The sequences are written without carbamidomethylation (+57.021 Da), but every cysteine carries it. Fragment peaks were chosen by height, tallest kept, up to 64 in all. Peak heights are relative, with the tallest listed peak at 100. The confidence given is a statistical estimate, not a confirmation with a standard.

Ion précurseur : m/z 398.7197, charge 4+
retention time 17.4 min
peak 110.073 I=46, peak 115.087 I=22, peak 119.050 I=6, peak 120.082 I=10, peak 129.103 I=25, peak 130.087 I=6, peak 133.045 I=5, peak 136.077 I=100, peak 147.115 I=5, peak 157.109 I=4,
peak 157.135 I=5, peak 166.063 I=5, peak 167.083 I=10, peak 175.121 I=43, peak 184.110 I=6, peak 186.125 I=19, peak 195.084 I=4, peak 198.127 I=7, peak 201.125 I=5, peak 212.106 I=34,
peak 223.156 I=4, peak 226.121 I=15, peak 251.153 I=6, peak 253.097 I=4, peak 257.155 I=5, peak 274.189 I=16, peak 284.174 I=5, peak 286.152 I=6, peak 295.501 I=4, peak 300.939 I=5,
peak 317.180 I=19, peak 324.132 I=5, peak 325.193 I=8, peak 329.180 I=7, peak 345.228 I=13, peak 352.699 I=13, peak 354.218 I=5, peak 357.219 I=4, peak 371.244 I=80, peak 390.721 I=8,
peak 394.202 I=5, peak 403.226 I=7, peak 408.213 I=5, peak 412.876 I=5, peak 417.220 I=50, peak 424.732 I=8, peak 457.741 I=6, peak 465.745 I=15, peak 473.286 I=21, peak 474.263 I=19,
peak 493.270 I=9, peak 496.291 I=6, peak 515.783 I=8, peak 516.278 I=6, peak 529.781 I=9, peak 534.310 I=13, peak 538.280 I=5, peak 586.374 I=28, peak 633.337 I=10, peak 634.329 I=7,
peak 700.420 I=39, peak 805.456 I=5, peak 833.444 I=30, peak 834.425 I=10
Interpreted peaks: y1+ at 175.121, y2+ at 274.189, y3+ at 371.244, y3++ at 186.125, y4+ at 534.310, b2+ at 286.152, b4+ at 496.291, b5++ at 317.180, b6++ at 352.699, b7+ at 833.444, b7++ at 417.220, b8++ at 465.745, b9++ at 529.781, y1-H2O+ at 157.109, y3-NH3+ at 354.218, b7-H2O++ at 408.213, PQ-CO internal at 198.127, IH-CO internal at 223.156, PQ internal at 226.121, IH internal at 251.153, imm(H) at 110.073, imm(Y) at 136.077
Plausible peptides:
- ERPIHAEPQYPVR: secure, 99%
Monoisotopic mass: 1590.8267 Da | Matched intensity: 55% | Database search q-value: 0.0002 | Protein match: Cadherin-2 (CDH2, P19022) | Protein's organism: Homo sapiens | Neutral mass: 1590.850 Da | Peptide ends: one end was not made by the enzyme | Stretches of unproven order: E1-R2, P3-I4

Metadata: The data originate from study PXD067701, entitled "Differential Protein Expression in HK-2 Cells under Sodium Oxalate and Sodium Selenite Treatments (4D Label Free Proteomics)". Sampled organism(s): Homo sapiens. Recorded for this sample: strain: HK-2; material: cells. Proteins were subjected to digestion with trypsin. The mass spectrometer used was Q Exactive, with HCD as the fragmentation method.